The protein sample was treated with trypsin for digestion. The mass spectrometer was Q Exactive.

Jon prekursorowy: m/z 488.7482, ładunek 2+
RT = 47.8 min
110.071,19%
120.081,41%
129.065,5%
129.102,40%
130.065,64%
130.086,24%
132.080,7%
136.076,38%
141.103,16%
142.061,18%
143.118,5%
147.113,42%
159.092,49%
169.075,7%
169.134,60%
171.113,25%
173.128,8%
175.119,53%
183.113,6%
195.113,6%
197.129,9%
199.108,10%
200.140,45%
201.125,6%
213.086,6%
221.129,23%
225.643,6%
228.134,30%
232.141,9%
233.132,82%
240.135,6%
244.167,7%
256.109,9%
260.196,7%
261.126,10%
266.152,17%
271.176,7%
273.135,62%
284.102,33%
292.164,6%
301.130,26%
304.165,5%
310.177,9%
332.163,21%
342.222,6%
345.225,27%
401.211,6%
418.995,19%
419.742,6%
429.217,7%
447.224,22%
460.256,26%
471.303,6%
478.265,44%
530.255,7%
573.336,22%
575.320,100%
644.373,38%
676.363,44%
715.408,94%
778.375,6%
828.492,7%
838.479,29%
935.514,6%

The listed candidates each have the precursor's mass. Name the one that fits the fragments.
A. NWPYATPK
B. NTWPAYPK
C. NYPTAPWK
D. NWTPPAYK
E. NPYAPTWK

Option D. Match counts for b and y ions: 4 for A, 4 for B, 1 for C, 6 for D and 2 for E.

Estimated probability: 0.99
Fragment ions:
* 129.102 = y1-H2O
* 130.086 = y1-NH3
* 136.076 = Imm-Y
* 147.113 = y1
* 159.092 = Imm-W
* 266.152 = internal-PPA
* 273.135 = a2
* 284.102 = b2-NH3
* 292.164 = y2-H2O
* 301.130 = b2
* 310.177 = y2
* 460.256 = y4-H2O
* 478.265 = y4
* 575.320 = y5
* 676.363 = y6
Likely interfering peptide: M[Oxidation]IAAIDAVR, 2+, precursor 488.27. Ions: y1 175.119, b2 261.126, b3 332.163, y3 345.225, y5 573.336, y6 644.373, y7 715.408, y8 828.492